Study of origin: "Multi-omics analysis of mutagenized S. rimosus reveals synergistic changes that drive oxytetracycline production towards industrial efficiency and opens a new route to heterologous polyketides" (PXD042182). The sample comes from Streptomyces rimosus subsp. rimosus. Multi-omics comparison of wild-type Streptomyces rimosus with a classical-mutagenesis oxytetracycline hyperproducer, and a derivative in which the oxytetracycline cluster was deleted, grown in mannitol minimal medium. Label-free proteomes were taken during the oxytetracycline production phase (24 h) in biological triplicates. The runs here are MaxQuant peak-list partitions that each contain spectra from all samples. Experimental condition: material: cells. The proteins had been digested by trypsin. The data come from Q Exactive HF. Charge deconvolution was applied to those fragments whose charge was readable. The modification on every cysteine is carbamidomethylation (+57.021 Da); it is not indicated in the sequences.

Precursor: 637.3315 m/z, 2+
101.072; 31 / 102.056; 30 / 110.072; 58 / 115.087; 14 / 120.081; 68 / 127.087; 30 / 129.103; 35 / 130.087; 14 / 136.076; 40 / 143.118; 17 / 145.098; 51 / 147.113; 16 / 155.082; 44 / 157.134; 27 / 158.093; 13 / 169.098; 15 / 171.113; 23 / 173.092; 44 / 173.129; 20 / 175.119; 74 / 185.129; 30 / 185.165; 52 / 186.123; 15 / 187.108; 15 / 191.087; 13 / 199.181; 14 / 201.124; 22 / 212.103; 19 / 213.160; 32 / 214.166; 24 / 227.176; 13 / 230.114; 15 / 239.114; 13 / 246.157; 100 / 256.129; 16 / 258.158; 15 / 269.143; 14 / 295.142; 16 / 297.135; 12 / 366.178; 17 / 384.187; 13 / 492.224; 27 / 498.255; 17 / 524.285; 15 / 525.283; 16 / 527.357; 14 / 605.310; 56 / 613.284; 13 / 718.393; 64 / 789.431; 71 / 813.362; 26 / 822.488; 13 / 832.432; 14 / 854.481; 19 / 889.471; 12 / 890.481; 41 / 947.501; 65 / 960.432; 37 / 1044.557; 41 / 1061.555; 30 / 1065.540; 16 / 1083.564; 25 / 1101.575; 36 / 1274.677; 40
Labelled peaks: 175.119: y1, 246.157: y2, 492.224: y4, 605.310: y5, 718.393: y6, 789.431: y7, 890.481: y8, 947.501: y9, 1044.557: y10, 1101.575: y11, 173.092: b2, 230.114: b3, 384.187: b5, 158.093: y1-NH3, 1083.564: y11-H2O, 155.082: b2-H2O, 212.103: b3-H2O, 366.178: b5-H2O, 145.098: a2, 157.134: AL-CO internal, 185.129: AL internal, 199.181: LL-CO internal, 227.176: LL internal, 256.129: PGT internal
Candidate sequences:
- TAGPGTALLMDAR, probability 99%
Elemental formula: C53H92N16O18S
Calculated mass: 1272.6496 Da
Error: -0.9 ppm
Matched intensity: 50%
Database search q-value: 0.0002
Source protein: Cytochrome P450 107B1 (SRIMR7_04880, A0ABY3YU48)
Residues: 2-14
Stretches of unproven order: T1-A2, M10-D11